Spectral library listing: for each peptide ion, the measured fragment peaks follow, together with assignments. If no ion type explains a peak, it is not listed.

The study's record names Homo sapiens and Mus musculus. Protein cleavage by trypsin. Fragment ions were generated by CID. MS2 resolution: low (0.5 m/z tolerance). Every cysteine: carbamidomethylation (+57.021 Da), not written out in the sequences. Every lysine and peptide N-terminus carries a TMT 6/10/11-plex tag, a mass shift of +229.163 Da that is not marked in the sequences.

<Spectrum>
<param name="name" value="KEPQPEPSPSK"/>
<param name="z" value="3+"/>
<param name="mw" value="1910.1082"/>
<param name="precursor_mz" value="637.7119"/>
<MZ>1167.4 971.3 970.4 942.7 941.5 745.5 744.4 716.3 676.2 647.4 631.8 584.5 561.3 560.2 485.8 471.4 376.2 372.8 358.5 280.7</MZ>
<relInt>6 4 11 4 13 9 53 6 6 6 22 100 5 22 4 38 8 6 9 7</relInt>
<ann>"b6" "y7 iso1" "y7" "b4 iso1" "b4" "y5 iso1" "y5" "b2" "b8 2+" "y4" "p-H2O 3+" "b6 2+" "y3 iso1" "y3" "y7 2+" "b4 2+" "y1" "y5 2+" "b2 2+" "y3 2+"</ann>
</Spectrum>
ID confidence: 99%

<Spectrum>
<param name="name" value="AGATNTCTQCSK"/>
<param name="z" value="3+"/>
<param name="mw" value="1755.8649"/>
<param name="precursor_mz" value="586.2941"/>
<MZ>1006.4 906.5 905.4 751.4 745.3 648.1 644.2 624.4 623.3 580.6 559.0 557.1 494.8 464.1 463.2 444.2 376.3 312.1</MZ>
<relInt>7 7 13 15 7 100 11 25 46 89 46 6 8 14 51 10 45 16</relInt>
<ann>"b8" "b7 iso1" "b7" "y4" "b6" "b10 2+" "b5" "y3 iso1" "y3" "p-H2O 3+" "b9-H2O 2+" "y7 2+" "b8-H2O 2+" "y2 iso1" "y2" "b7-H2O 2+" "y1" "y3 2+"</ann>
</Spectrum>
ID confidence: 99%

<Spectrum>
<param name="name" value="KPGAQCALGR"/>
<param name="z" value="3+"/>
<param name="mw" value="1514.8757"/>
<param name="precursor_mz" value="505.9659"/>
<MZ>929.3 671.3 642.8 586.2 576.2 550.9 499.9 470.6 465.1 371.4 294.1 175.1</MZ>
<relInt>40 25 28 33 11 20 100 19 27 9 34 9</relInt>
<ann>"y9" "b9 2+" "b8 2+" "b7 2+" "y5" "b6 2+" "p-H2O 3+" "b5 2+" "y9 2+" "b3 2+" "b1 2+" "y1"</ann>
</Spectrum>
ID confidence: 99%